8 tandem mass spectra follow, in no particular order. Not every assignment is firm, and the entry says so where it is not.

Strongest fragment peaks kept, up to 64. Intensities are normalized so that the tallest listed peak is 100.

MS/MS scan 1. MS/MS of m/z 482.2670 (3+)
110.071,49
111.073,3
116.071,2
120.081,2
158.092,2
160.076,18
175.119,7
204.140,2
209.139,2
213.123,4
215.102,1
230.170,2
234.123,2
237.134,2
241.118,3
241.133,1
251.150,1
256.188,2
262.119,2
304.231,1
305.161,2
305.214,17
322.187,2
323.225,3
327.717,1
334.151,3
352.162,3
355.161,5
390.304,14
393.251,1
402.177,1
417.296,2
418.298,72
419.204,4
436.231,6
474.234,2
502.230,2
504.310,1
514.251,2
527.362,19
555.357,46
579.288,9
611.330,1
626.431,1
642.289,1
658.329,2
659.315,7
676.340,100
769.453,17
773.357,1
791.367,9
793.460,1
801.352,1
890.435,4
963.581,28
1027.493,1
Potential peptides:
1) (+304.21)-LHVDPE(+14.02)NFR (fairly high)
Modified residues: a TMTpro tag on the N-terminus and methylation on E6; Calculated monoisotopic mass: 1443.7795 Da; Intensity explained: 85%; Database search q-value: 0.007; Measured neutral mass: 1443.779 Da; Residues the ladder does not order: none
Peak labels:
| m/z | ion |
|---|---|
| 175.119 | y1 |
| 322.187 | y2 |
| 436.231 | y3 |
| 579.288 | y4 |
| 676.340 | y5 |
| 791.367 | y6 |
| 890.435 | y7 |
| 1027.493 | y8 |
| 514.251 | y8++ |
| 418.298 | b1 |
| 555.357 | b2 |
| 327.717 | b3++ |
| 769.453 | b4 |
| 158.092 | y1-NH3 |
| 305.161 | y2-NH3 |
| 419.204 | y3-NH3 |
| 658.329 | y5-H2O |
| 659.315 | y5-NH3 |
| 773.357 | y6-H2O |
| 390.304 | a1 |
| 527.362 | a2 |
| 626.431 | a3 |
| 209.139 | internal HV-CO |
| 213.123 | internal PE(+14.02)-CO |
| 215.102 | internal VD |
| 234.123 | internal NF-CO |
| 237.134 | internal HV |
| 241.118 | internal PE(+14.02) |
| 262.119 | internal NF |
| 352.162 | internal HVD |
| 355.161 | internal PE(+14.02)N |
| 502.230 | internal PE(+14.02)NF |
| 110.071 | immonium H |
| 120.081 | immonium F |
| 305.214 | intact tag |
| 111.073 | immonium H 13C |

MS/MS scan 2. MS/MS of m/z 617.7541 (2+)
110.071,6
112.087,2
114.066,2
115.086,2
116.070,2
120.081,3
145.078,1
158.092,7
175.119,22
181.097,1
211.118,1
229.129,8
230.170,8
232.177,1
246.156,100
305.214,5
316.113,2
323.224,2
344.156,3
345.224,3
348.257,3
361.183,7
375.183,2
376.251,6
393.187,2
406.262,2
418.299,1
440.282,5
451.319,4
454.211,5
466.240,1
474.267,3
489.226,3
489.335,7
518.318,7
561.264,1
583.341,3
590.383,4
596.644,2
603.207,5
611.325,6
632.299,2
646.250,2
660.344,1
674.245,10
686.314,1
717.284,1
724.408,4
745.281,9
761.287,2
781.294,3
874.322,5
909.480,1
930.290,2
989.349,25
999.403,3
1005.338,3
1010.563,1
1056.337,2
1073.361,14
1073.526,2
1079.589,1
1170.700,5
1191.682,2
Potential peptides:
1) [+304.2071]-C[+45.9877]C[+45.9877]AAEDAR (fairly high)
Measured neutral mass: 1233.494 Da
Peak labels:
| m/z | ion |
|---|---|
| 175.119 | y1 |
| 246.156 | y2 |
| 361.183 | y3 |
| 561.264 | y5 |
| 632.299 | y6 |
| 781.294 | y7 |
| 454.211 | b1 |
| 603.207 | b2 |
| 674.245 | b3 |
| 745.281 | b4 |
| 874.322 | b5 |
| 989.349 | b6 |
| 158.092 | y1-NH3 |
| 229.129 | y2-NH3 |
| 344.156 | y3-NH3 |
| 646.250 | a3 |
| 717.284 | a4 |
| 316.113 | internal AED |
| 112.087 | immonium R-NH3 |
| 305.214 | intact tag |

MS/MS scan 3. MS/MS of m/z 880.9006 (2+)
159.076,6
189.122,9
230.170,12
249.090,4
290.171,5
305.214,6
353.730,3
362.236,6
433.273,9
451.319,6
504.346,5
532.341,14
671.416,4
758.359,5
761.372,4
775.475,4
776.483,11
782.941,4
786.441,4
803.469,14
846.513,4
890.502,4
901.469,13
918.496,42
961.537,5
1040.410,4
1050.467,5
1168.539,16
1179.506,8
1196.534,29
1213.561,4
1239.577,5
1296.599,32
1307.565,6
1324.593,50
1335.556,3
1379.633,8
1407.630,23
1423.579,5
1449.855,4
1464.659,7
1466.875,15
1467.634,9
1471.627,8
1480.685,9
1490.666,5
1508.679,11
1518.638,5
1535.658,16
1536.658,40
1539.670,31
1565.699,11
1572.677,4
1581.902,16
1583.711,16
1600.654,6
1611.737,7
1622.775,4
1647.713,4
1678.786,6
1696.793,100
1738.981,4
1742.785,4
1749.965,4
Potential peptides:
1) [+304.2071]-GAVRDDC[+45.9877]EQM[+15.9949]TGL (fairly high)
Measured neutral mass: 1759.787 Da
Peak labels:
| m/z | ion |
|---|---|
| 189.122 | y2 |
| 290.171 | y3 |
| 362.236 | b1 |
| 433.273 | b2 |
| 532.341 | b3 |
| 803.469 | b5 |
| 918.496 | b6 |
| 1196.534 | b8 |
| 1324.593 | b9 |
| 1471.627 | b10 |
| 1572.677 | b11 |
| 671.416 | b4-NH3 |
| 786.441 | b5-NH3 |
| 901.469 | b6-NH3 |
| 1050.467 | b7-NH3 |
| 1179.506 | b8-NH3 |
| 1307.565 | b9-NH3 |
| 1407.630 | b10-CH4SO |
| 1508.679 | b11-CH4SO |
| 1565.699 | b12-CH4SO |
| 504.346 | a3 |
| 775.475 | a5 |
| 890.502 | a6 |
| 1168.539 | a8 |
| 1296.599 | a9 |
| 305.214 | intact tag |

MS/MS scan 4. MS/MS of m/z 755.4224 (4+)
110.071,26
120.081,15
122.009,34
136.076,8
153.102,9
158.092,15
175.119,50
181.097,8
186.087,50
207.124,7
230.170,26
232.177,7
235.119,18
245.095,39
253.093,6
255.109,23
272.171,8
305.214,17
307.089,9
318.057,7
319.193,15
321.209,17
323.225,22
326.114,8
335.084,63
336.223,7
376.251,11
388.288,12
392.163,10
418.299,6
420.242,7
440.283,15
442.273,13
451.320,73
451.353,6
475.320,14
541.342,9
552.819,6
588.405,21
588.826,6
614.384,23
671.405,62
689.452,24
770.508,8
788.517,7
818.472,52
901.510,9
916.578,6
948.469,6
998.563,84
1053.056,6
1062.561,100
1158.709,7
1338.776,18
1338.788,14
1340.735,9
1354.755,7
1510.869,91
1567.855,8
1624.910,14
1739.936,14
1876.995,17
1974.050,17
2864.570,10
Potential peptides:
1) (+304.21)-AVLTVQEPHDGTQPW(+3.99)FISK(+304.21)PR (medium)
Measured neutral mass: 3017.660 Da
Peak labels:
| m/z | ion |
|---|---|
| 175.119 | y1 |
| 272.171 | y2 |
| 1338.788 | y8 |
| 1624.910 | y11 |
| 1739.936 | y12 |
| 1876.995 | y13 |
| 1974.050 | y14 |
| 376.251 | b1 |
| 475.320 | b2 |
| 588.405 | b3 |
| 689.452 | b4 |
| 788.517 | b5 |
| 916.578 | b6 |
| 158.092 | y1-NH3 |
| 770.508 | b5-H2O |
| 110.071 | immonium H |
| 120.081 | immonium F |
| 305.214 | intact tag |

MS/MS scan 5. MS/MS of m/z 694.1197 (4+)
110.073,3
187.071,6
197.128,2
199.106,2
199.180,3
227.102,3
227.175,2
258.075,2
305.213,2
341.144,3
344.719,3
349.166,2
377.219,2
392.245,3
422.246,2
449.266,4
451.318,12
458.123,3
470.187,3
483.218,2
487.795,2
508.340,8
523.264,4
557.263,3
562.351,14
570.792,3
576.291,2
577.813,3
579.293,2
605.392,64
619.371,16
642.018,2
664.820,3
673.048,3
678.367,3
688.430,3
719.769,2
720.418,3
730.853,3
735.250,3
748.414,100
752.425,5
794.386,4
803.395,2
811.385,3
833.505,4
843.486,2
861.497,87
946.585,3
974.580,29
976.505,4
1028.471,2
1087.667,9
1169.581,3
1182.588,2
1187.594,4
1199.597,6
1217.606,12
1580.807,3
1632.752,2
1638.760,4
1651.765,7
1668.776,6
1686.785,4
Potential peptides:
1) (+304.21)-SGLGELILPENEPGSSIM(+15.99)PGK(+304.21) with an aluminium ion in place of three protons (+23.958 Da); the site is not settled (fairly high)
Measured neutral mass: 2772.450 Da
Peak labels:
| m/z | ion |
|---|---|
| 451.318 | y1 |
| 508.340 | y2 |
| 605.392 | y3 |
| 752.425 | y4 |
| 730.853 | y11++ |
| 1686.785 | y13 |
| 392.245 | b1 |
| 449.266 | b2 |
| 562.351 | b3 |
| 619.371 | b4 |
| 748.414 | b5 |
| 861.497 | b6 |
| 974.580 | b7 |
| 1087.667 | b8 |
| 1580.807 | b12 |
| 688.430 | y4-CH4SO |
| 664.820 | y10-H2O++ |
| 1668.776 | y13-H2O |
| 843.486 | b6-H2O |
| 720.418 | a5 |
| 833.505 | a6 |
| 946.585 | a7 |
| 187.071 | internal GE |
| 199.106 | internal PE-CO |
| 199.180 | internal LI-CO |
| 227.102 | internal PE |
| 227.175 | internal LI |
| 341.144 | internal PEN |
| 305.213 | intact tag |

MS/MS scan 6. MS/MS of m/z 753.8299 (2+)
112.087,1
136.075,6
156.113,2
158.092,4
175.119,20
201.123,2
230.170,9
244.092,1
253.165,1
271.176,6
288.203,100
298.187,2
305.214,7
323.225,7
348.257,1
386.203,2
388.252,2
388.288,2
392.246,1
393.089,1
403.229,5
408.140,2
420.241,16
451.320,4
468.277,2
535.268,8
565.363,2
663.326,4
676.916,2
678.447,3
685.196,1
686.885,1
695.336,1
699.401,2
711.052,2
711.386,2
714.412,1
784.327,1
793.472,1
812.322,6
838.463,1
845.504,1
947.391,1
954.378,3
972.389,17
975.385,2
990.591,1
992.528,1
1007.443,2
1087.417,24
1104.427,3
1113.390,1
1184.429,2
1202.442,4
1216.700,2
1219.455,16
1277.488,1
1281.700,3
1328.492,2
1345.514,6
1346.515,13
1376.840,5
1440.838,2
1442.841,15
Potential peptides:
1) [+304.2071]-N[+0.9840]DQC[+45.9877]YEDIR (fairly high)
Measured neutral mass: 1505.645 Da
Peak labels:
| m/z | ion |
|---|---|
| 175.119 | y1 |
| 288.203 | y2 |
| 403.229 | y3 |
| 695.336 | y5 |
| 972.389 | y7 |
| 1087.417 | y8 |
| 420.241 | b1 |
| 535.268 | b2 |
| 663.326 | b3 |
| 812.322 | b4 |
| 975.385 | b5 |
| 1104.427 | b6 |
| 1219.455 | b7 |
| 158.092 | y1-NH3 |
| 271.176 | y2-NH3 |
| 386.203 | y3-NH3 |
| 954.378 | y7-H2O |
| 392.246 | a1 |
| 784.327 | a4 |
| 947.391 | a5 |
| 244.092 | internal DQ |
| 393.089 | internal DQC[+45.9877] |
| 408.140 | internal YED |
| 112.087 | immonium R-NH3 |
| 136.075 | immonium Y |
| 305.214 | intact tag |

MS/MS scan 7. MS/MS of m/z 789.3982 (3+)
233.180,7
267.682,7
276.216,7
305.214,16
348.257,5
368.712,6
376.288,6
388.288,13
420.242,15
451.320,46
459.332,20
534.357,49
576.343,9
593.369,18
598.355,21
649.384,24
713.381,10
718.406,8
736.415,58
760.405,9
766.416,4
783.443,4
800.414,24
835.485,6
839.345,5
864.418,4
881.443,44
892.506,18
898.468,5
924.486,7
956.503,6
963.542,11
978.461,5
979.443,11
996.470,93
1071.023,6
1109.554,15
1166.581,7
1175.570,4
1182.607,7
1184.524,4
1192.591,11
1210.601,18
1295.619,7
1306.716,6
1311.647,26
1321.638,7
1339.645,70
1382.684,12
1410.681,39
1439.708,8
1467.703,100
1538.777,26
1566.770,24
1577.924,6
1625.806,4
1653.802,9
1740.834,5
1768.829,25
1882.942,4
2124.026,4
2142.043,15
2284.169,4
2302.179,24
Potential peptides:
1) (+304.21)-DRW(+3.99)DDLTEAGVSDM(+15.99)K(+304.21) (fairly high)
Modified residues: a TMTpro tag on the N-terminus, oxidation to kynurenine on W3, oxidation on M14 and a TMTpro tag on K15; Calculated monoisotopic mass: 2365.1717 Da; Intensity explained: 81%; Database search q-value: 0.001; Measured neutral mass: 2365.173 Da; Residues the ladder does not order: none
Peak labels:
| m/z | ion |
|---|---|
| 451.320 | y1 |
| 598.355 | y2 |
| 713.381 | y3 |
| 800.414 | y4 |
| 956.503 | y6 |
| 420.242 | b1 |
| 576.343 | b2 |
| 766.416 | b3 |
| 881.443 | b4 |
| 996.470 | b5 |
| 1109.554 | b6 |
| 1210.601 | b7 |
| 1339.645 | b8 |
| 1410.681 | b9 |
| 1467.703 | b10 |
| 1566.770 | b11 |
| 1653.802 | b12 |
| 1768.829 | b13 |
| 534.357 | y2-CH4SO |
| 649.384 | y3-CH4SO |
| 736.415 | y4-CH4SO |
| 835.485 | y5-CH4SO |
| 892.506 | y6-CH4SO |
| 963.542 | y7-CH4SO |
| 1306.716 | y10-CH4SO |
| 1882.942 | y14-CH4SO |
| 864.418 | b4-NH3 |
| 978.461 | b5-H2O |
| 979.443 | b5-NH3 |
| 1192.591 | b7-H2O |
| 1321.638 | b8-H2O |
| 1182.607 | a7 |
| 1311.647 | a8 |
| 1382.684 | a9 |
| 1439.708 | a10 |
| 1538.777 | a11 |
| 1625.806 | a12 |
| 1740.834 | a13 |
| 305.214 | intact tag |

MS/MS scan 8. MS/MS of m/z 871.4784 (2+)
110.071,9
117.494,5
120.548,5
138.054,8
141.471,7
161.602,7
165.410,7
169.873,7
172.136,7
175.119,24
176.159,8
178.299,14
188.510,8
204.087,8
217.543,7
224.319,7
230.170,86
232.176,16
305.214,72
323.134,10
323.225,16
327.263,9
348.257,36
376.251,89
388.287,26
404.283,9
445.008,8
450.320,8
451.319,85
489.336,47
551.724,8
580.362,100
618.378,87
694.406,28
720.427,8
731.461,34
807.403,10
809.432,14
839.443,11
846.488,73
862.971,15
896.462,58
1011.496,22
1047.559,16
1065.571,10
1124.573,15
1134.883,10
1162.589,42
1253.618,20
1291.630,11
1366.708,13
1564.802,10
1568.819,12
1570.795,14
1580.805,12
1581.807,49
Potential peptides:
1) (+304.21)-ALELDSNN(+0.98)EK(+304.21) (fairly high)
2) (+304.21)-ALELDSN(+0.98)NEK(+304.21) (very low)
The fragments leave the site open.
Modified residues: a TMTpro tag on the N-terminus, deamidation on N8 and a TMTpro tag on K10; Calculated monoisotopic mass: 1740.9391 Da; Intensity explained: 61%; Measured neutral mass: 1740.942 Da; Residues the ladder does not order: none
Peak labels for the leading candidate:
| m/z | ion |
|---|---|
| 451.319 | y1 |
| 580.362 | y2 |
| 809.432 | y4 |
| 896.462 | y5 |
| 1011.496 | y6 |
| 1124.573 | y7 |
| 1253.618 | y8 |
| 1366.708 | y9 |
| 376.251 | b1 |
| 489.336 | b2 |
| 618.378 | b3 |
| 731.461 | b4 |
| 846.488 | b5 |
| 1047.559 | b7 |
| 1162.589 | b8 |
| 1291.630 | b9 |
| 348.257 | a1 |
| 305.214 | intact tag |

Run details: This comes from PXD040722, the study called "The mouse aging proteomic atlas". Sample from Mus musculus. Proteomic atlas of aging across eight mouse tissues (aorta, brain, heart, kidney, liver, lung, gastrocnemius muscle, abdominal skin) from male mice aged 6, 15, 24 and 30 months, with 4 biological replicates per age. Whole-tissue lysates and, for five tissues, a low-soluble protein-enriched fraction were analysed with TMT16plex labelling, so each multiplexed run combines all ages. Proteins were proteolysed with trypsin. The instrument was Orbitrap Fusion Lumos.